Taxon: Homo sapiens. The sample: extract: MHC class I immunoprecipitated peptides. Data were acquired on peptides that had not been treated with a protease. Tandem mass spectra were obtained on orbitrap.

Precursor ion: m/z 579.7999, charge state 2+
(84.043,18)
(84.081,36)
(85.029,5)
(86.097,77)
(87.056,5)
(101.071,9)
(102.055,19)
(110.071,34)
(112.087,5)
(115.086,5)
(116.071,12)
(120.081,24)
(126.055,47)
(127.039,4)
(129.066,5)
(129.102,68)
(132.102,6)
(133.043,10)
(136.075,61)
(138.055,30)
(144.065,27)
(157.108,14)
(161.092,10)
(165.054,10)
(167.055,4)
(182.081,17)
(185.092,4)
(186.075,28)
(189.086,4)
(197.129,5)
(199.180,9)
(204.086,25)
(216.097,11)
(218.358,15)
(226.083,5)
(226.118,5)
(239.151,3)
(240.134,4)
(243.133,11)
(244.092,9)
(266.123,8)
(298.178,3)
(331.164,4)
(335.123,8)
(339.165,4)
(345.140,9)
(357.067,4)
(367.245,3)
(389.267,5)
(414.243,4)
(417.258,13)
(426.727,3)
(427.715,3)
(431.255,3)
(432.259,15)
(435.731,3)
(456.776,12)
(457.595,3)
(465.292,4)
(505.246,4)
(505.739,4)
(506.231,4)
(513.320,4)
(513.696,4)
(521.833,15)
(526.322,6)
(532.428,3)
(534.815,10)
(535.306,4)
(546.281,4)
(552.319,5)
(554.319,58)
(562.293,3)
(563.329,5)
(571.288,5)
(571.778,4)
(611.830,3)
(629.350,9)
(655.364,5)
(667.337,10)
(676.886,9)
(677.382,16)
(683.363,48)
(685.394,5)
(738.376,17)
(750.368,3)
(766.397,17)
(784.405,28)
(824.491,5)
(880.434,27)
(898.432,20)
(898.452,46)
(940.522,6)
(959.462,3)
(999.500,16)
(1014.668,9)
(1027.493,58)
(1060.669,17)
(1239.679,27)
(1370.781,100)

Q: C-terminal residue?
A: L/I, that is, leucine or isoleucine.

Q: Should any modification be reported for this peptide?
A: No, there is none to report.

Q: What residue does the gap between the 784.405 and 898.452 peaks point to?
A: It works out to 114.047, which fits asparagine (N) (residue mass 114.043).

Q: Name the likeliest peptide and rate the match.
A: RFLHETNEI - confident

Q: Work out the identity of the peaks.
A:
86.097: immonium L/I
554.319: b4
1027.493: b8
683.363: b5
898.452: b7
110.071: immonium H
784.405: b6
880.434: b7-H2O
120.081: immonium F
102.055: immonium E
766.397: b6-H2O
999.500: a8
417.258: b3
243.133: y2-H2O
345.140: int(ETN)
132.102: y1
526.322: a4
87.056: immonium N
112.087: immonium R-NH3
389.267: a3
655.364: a5
571.288: precursor-NH3²⁺
505.739: b8-NH3²⁺
505.246: b8-H2O²⁺

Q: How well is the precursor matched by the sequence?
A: The calculated m/z is 579.7987, so the error is +2.0 ppm.

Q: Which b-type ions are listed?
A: b3, b4, b5, b6, b7 and b8.

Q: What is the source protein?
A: Intraflagellar transport protein 172 homolog (IFT172, Q9UG01), residues 658 to 666.

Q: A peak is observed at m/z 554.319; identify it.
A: Ion: b4. m/z: 554.319. Corresponds to the first 4 residues (RFLH), charge 1+.